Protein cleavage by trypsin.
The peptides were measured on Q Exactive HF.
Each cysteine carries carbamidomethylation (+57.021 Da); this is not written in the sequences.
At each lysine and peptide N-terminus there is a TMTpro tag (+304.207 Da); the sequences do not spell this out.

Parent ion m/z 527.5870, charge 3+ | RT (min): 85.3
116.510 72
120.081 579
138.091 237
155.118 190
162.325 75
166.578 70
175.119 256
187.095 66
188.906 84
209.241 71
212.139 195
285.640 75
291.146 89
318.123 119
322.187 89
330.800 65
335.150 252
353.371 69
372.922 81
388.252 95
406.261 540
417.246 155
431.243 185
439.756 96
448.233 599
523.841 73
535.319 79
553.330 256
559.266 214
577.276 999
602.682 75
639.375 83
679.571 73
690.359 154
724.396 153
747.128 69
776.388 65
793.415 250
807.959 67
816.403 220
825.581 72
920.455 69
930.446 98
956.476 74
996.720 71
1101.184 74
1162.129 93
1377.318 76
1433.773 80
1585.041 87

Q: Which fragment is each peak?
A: 175.119 y(1) +R; 335.150 y(2) +C; 448.233 y(3) +L; 577.276 y(4) +E; 690.359 y(5) +I; 406.261 b(1) +T; 553.330 b(2) +F; 724.396 b(4) +NG; 318.123 y(2)-NH3; 559.266 y(4)-H2O; 816.403 y(7)-H3PO4; 930.446 y(8)-H3PO4; 535.319 b(2)-H2O; 793.415 b(5)-H3PO4; 639.375 a(3); 120.081 Imm-F

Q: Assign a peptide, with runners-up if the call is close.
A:
1) TFNGS[Phospho]IELCR	99%